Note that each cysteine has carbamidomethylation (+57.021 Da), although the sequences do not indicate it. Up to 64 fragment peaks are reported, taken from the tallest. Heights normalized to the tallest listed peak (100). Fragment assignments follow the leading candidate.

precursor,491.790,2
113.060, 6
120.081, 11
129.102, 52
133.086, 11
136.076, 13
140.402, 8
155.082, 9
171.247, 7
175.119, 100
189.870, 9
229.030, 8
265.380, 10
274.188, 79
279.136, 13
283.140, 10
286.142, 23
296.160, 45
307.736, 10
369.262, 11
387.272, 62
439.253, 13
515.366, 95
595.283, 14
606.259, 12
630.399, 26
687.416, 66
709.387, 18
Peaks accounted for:
m/z 155.082: a2
m/z 175.119: y1
m/z 274.188: y2
m/z 279.136: b3-NH3
m/z 286.142: int(LGD)
m/z 296.160: b3
m/z 369.262: y3-H2O
m/z 387.272: y3
m/z 515.366: y4
m/z 630.399: y5
m/z 687.416: y6
m/z 709.387: b7
Peptide: (pyro)-QALGDKIVR, 90%
Backbone bonds with an ion: 6 of 8; Source protein: Ubiquitin carboxyl-terminal hydrolase 10 (USP10, Q14694); Position in protein: 483-491; Residues the ladder does not order: Q1-L3

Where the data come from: This one is from Homo sapiens. The protease here was trypsin. Fragmentation mode: HCD.